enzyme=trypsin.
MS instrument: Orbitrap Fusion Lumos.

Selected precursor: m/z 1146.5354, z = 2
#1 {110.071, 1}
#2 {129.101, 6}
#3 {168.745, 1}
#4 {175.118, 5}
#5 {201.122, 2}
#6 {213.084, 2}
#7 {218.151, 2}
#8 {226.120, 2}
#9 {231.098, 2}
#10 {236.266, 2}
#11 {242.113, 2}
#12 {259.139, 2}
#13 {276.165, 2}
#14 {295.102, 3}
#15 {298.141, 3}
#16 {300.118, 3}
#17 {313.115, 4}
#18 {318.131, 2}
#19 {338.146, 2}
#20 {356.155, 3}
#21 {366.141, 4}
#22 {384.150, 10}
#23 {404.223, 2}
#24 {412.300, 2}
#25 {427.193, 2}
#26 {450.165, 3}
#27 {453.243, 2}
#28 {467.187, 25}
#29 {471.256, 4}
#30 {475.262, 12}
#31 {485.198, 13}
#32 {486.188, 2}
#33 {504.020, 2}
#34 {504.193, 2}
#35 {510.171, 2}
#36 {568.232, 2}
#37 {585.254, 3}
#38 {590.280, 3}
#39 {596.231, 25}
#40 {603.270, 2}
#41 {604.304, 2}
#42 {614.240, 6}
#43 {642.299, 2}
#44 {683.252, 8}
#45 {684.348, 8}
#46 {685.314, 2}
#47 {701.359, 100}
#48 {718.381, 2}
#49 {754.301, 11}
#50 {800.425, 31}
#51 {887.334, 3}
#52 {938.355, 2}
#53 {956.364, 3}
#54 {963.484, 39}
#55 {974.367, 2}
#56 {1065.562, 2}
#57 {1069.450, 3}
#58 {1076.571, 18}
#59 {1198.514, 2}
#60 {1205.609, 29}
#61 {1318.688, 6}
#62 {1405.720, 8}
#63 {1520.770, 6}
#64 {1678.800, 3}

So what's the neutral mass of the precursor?
By the relation M = (m/z − 1.00728) × 2, M is 2291.056 Da.

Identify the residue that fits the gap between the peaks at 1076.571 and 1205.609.
The separation is 129.038, consistent with glutamate (E) at residue mass 129.043.

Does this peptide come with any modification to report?
Yes; cyclisation to pyroglutamate on the N-terminus.

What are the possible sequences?
[Gln->pyro-Glu]-QNSATESADSIEIYVPEAQTR - 99%

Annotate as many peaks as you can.
- 175.118: y(1)
- 276.165: y(2)
- 404.223: y(3)
- 475.262: y(4)
- 604.304: y(5)
- 701.359: y(6)
- 800.425: y(7)
- 963.484: y(8)
- 1076.571: y(9)
- 1205.609: y(10)
- 1318.688: y(11)
- 1405.720: y(12)
- 1520.770: y(13)
- 1678.800: y(15)
- 313.115: b(3)
- 384.150: b(4)
- 485.198: b(5)
- 614.240: b(6)
- 887.334: b(9)
- 974.367: b(10)
- 259.139: y(2)-NH3
- 295.102: b(3)-H2O
- 366.141: b(4)-H2O
- 467.187: b(5)-H2O
- 596.231: b(6)-H2O
- 683.252: b(7)-H2O
- 754.301: b(8)-H2O
- 956.364: b(10)-H2O
- 1069.450: b(11)-H2O
- 356.155: a(4)
- 201.122: int(SI)
- 213.084: int(TE-H2O)
- 231.098: int(TE)
- 298.141: int(PEA)
- 300.118: int(TES-H2O)
- 318.131: int(TES)